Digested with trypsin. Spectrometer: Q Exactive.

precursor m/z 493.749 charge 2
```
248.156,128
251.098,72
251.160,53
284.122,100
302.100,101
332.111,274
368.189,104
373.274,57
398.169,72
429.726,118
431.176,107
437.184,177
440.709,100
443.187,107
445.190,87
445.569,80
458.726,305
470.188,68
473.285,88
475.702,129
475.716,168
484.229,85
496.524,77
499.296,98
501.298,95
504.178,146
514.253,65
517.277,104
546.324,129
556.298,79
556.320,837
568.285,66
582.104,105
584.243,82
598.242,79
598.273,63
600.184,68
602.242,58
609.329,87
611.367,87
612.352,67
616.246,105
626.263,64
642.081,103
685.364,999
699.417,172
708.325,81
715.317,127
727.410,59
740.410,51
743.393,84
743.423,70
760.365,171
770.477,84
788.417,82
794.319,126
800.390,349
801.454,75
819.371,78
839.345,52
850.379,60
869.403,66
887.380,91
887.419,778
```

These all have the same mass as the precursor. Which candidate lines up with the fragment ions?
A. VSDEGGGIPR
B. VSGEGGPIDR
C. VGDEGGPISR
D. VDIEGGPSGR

Choice A, VSDEGGGIPR. b and y ions matched in the spectrum: 8 for A, 2 for B, 1 for C and 2 for D.

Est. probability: 99%
Fragment annotation:
- 284.122: b3-H2O
- 302.100: int(DEG)
- 332.111: int(SDE)
- 431.176: b4
- 470.188: b5-H2O
- 499.296: y5
- 556.320: y6
- 602.242: b7
- 685.364: y7
- 715.317: b8
- 800.390: y8
- 869.403: y9-H2O
- 887.419: y9